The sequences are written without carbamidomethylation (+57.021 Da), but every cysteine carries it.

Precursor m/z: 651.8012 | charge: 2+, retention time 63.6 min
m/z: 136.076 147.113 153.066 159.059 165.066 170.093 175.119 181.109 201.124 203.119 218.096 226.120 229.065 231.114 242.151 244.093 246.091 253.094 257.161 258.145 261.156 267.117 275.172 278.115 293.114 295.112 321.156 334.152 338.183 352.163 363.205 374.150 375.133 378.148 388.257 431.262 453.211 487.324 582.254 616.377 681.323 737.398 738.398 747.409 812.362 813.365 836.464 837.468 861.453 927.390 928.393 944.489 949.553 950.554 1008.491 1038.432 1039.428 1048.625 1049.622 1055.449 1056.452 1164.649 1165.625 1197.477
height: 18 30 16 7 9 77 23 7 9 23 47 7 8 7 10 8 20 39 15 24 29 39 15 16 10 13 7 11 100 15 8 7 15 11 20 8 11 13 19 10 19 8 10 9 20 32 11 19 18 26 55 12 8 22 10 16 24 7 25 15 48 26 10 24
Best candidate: M(+15.99)FM(+15.99)NMEVLQK (0.99)
Modifications: oxidation on M1 and oxidation on M3
Matched intensity: 19%
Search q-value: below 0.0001
Neutral mass: 1301.588 Da
Residues whose order the peaks leave open: M1-F2, M5-E6
Annotated peaks:
267.117 a2
147.113 y1
258.145 y2-NH3
388.257 y3
861.453 y7
257.161 y2-H2O
275.172 y2
487.324 y4
295.112 b2
944.489 y8-CH4SO
378.148 b3-CH4SO
1008.491 y8
747.409 y6
231.114 b2-CH4SO
Further peaks fit a co-eluting peptide: NMQDMVEDYR (2+), giving y1 175.119, b2 246.091, y2 338.183, b3 374.150, y3 453.211, y4 582.254, y5 681.323, y6 812.362, y7 927.390, y8 1055.449

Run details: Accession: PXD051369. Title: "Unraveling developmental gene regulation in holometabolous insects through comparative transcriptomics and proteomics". The biological material was derived from Bombyx mori. Sample details: material: whole animal; time: pupa, day 3 post-pupation; stage: pupa. Proteolysis was carried out with trypsin. Measured on Orbitrap Exploris 480 (HCD).